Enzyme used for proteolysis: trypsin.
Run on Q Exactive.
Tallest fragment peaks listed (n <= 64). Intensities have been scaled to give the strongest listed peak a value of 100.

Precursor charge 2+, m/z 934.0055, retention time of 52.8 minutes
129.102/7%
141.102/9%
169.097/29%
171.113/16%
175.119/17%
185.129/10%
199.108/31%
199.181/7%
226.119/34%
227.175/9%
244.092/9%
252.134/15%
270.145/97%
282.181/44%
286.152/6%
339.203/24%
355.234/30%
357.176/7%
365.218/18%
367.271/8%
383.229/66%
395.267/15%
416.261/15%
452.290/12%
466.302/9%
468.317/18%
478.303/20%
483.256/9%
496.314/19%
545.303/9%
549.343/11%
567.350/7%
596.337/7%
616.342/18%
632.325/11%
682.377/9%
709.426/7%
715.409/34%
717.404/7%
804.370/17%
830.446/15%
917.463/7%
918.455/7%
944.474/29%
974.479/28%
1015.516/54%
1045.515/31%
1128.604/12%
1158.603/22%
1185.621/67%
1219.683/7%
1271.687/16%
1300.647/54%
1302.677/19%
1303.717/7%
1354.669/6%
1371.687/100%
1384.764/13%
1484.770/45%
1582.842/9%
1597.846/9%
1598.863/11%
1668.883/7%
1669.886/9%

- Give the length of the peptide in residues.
  Length: 18 residues.

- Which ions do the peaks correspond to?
  141.10 [int(PA-CO)], 169.10 [int(PA)], 171.11 [a2], 175.12 [y1], 185.13 [int(AL)], 199.11 [b2], 199.18 [int(LL-CO)], 227.18 [int(LL)], 244.09 [int(ADG)], 252.13 [b3-H2O], 270.15 [b3], 282.18 [int(PAL)], 355.23 [a4], 357.18 [int(LADG)], 365.22 [b4-H2O], 383.23 [b4], 395.27 [int(PALL)], 416.26 [y3], 466.30 [int(PALLA)], 468.32 [a5], 478.30 [b5-H2O], 496.31 [b5], 545.30 [y4], 549.34 [b6-H2O], 567.35 [b6], 616.34 [y5], 682.38 [b7], 715.41 [y6], 944.47 [y8], 1015.52 [y9], 1128.60 [y10], 1185.62 [y11], 1300.65 [y12], 1354.67 [y13-NH3], 1371.69 [y13], 1484.77 [y14], 1597.85 [y15], 1598.86 [y15 M+1], 1668.88 [y16], 1669.89 [y16 M+1]

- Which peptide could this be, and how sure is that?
  TPALLADGLANDVAEQLR
Certainty: fairly high

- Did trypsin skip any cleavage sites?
  No missed cleavages.

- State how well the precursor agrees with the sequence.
  Theoretical m/z 933.9996; mass error +6.3 ppm.

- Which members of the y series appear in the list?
  y1, y3, y4, y5, y6, y8, y9, y10, y11, y12, y13, y14, y15 and y16.